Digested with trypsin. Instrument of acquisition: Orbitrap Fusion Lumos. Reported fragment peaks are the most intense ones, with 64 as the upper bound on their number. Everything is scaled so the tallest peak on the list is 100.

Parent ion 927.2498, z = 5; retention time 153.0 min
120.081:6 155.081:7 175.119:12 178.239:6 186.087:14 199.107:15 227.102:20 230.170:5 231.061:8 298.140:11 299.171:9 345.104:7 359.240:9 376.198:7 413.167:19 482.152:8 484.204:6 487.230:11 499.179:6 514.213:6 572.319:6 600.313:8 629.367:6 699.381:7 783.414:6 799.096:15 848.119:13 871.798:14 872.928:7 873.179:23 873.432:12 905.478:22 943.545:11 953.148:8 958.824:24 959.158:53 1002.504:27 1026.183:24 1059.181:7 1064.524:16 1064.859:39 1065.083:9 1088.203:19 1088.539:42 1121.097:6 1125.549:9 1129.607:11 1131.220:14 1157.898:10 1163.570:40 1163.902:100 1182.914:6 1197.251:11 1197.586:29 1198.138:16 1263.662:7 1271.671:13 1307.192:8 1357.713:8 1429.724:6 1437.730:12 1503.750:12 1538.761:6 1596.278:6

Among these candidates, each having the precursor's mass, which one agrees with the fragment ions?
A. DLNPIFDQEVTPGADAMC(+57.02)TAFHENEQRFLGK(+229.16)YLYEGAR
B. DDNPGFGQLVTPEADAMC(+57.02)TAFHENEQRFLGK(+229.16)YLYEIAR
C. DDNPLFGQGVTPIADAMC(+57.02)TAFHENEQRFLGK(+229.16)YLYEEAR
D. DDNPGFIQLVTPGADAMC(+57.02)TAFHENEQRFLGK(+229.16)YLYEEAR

Answer: B
The b and y ions that match come to 3 for A, 28 for B, 7 for C and 5 for D.

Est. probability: 99%
Peak annotations:
* 175.119 = y(1)
* 359.240 = y(3)
* 943.545 = y(13)++
* 629.367 = y(13)+++
* 1065.083 = y(15)++
* 1129.607 = y(16)++
* 1198.138 = y(17)++
* 799.096 = y(17)+++
* 1271.671 = y(18)++
* 848.119 = y(18)+++
* 1307.192 = y(19)++
* 871.798 = y(19)+++
* 1357.713 = y(20)++
* 905.478 = y(20)+++
* 1437.730 = y(21)++
* 958.824 = y(21)+++
* 1002.504 = y(22)+++
* 1538.761 = y(23)++
* 1026.183 = y(23)+++
* 1596.278 = y(24)++
* 1064.524 = y(24)+++
* 1088.203 = y(25)+++
* 1131.220 = y(26)+++
* 1163.570 = y(27)+++
* 1197.251 = y(28)+++
* 231.061 = b(2)
* 345.104 = b(3)
* 499.179 = b(5)
* 1121.097 = y(16)-NH3++
* 482.152 = b(5)-NH3
* 155.081 = int(PG)
* 186.087 = int(GQ)
* 199.107 = int(TP)
* 227.102 = int(PE)
* 298.140 = int(PEA)
* 299.171 = int(GQL)
* 413.167 = int(PEAD)
* 484.204 = int(PEADA)
* 487.230 = int(PGFGQ)
* 600.313 = int(PGFGQL)
* 120.081 = Imm-F
* 230.170 = intact tag
* 959.158 = y(21)+++ iso1
* 1064.859 = y(24)+++ iso1
* 1088.539 = y(25)+++ iso1
* 1163.902 = y(27)+++ iso1
* 1197.586 = y(28)+++ iso1